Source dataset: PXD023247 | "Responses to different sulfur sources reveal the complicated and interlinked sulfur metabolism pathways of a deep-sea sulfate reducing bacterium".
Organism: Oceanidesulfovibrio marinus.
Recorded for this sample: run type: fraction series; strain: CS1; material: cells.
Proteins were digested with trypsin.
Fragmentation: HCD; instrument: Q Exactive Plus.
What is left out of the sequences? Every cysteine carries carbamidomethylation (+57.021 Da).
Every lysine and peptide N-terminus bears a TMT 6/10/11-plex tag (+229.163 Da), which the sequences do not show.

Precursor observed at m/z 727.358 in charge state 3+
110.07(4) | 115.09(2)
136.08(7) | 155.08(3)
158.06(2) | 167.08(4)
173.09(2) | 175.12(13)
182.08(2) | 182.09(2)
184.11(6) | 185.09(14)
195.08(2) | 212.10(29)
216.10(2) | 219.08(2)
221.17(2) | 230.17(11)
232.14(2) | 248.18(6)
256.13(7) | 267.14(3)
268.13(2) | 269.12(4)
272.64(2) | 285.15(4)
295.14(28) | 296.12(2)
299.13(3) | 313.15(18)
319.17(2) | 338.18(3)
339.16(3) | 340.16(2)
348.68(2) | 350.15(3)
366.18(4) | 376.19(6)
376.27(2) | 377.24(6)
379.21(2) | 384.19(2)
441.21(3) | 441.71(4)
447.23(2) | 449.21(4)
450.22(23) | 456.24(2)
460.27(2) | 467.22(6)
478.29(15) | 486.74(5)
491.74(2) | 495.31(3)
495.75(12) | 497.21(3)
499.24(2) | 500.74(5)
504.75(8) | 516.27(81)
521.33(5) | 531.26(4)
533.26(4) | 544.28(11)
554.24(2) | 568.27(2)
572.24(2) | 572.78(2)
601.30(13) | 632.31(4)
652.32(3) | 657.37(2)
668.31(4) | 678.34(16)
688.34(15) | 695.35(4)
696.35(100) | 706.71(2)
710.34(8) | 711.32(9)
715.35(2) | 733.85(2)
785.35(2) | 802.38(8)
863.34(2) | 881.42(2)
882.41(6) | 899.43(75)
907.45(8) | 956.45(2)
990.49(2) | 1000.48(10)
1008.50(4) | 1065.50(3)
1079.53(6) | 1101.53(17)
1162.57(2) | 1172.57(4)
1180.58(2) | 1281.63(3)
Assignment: FTW(diox)PNTATTPNSGPAGGSR
Probability correct: 90%
Elemental formula: C91[13C]4H143N26[15N]O32
Explained intensity: 63%
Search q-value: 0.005
Observed mass: 2179.052 Da
Peak labels: internal GP = 155.08, internal TA = 173.09, y1 = 175.12, internal PN-CO = 184.11, internal PN = 212.10, internal NT = 216.10, tag ion = 230.17, y6(2+) = 272.64, internal PNT-H2O = 295.14, internal PNS = 299.13, internal PNT = 313.15, y3 = 319.17, y4 = 376.19, b1 = 377.24, internal PNTA = 384.19, y10-H2O(2+) = 441.21, y10-NH3(2+) = 441.71, y5 = 447.23, y10(2+) = 450.22, b2-H2O = 460.27, b2 = 478.29, y11-H2O(2+) = 491.74, y11(2+) = 500.74, y6 = 544.28, y7 = 601.30, b3-H2O = 678.34, y8 = 688.34, b3 = 696.35, y16-H2O(2+) = 733.85, y9-NH3 = 785.35, y9 = 802.38, y10-H2O = 881.42, y10-NH3 = 882.41, y10 = 899.43, b5 = 907.45, b6-H2O = 990.49, y11 = 1000.48, b6 = 1008.50, b7 = 1079.53, y12 = 1101.53, b8-H2O = 1162.57, y13 = 1172.57, b8 = 1180.58, b9 = 1281.63